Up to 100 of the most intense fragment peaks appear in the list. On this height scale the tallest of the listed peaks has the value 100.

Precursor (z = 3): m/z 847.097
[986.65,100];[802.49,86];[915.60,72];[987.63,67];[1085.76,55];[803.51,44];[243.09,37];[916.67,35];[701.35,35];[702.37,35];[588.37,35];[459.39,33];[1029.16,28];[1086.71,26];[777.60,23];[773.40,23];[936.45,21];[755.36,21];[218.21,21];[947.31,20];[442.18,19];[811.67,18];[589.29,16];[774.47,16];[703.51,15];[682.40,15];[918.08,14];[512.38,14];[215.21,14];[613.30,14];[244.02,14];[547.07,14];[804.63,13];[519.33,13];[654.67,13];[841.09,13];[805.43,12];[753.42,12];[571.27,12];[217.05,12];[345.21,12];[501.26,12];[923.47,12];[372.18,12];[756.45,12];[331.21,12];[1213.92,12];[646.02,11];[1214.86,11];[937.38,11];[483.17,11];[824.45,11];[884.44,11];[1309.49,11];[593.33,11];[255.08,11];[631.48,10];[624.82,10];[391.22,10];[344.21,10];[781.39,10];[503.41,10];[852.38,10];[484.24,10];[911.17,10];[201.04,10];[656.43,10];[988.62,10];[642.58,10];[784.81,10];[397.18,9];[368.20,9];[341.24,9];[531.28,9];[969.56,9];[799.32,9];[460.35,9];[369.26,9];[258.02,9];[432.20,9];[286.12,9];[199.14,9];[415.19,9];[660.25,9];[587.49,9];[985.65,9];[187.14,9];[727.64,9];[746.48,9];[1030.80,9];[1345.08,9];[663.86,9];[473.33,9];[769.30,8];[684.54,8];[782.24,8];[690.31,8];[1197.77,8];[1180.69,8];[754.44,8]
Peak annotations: 986.65 = y9; 802.49 = y7; 915.60 = y8; 987.63 = y9 M+1; 1085.76 = y10; 803.51 = y7 M+1; 243.09 = b2; 916.67 = y8 M+1; 701.35 = y6; 588.37 = y5; 459.39 = y4; 1086.71 = y10 M+1; 777.60 = b15++; 773.40 = b8; 936.45 = b9; 755.36 = b8-H2O; 218.21 = y2; 589.29 = y5 M+1; 215.21 = a2; 613.30 = b6-H2O; 756.45 = b8-H2O M+1; 331.21 = y3; 1213.92 = y23++ or y11; 937.38 = b9 M+1; 344.21 = b3; 969.56 = y9-NH3; 460.35 = y4 M+1; 415.19 = b4; 663.86 = b13++
Potential peptides:
- IETASEAAYSSSEQVALTIEQIAK 99%
PTMs: none; Share of listed intensity explained: 52%; Backbone bonds with an ion: 15 of 23; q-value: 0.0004; Precursor neutral mass: 2538.269 Da; Residues whose order the peaks leave open: I1-E2, S5-A8, S10-E13, A23-K24

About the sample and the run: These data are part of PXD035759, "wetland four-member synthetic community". Experimental condition: organism: Ruminiclostridium cellulolyticum + Desulfovibrio vulgaris + Methanospirillum hungatei + Methanosaeta concilii; strain: H10 + Hildenborough + JF-1 + GP6; material: cells (quad-culture cell pellet); medium: modified VM medium with 10 g/L cellulose. Protein digestion was performed with trypsin. Mass spectrometer LTQ Orbitrap Elite, fragmentation HCD. Fragments were measured at unit resolution, so match them within 0.5 m/z.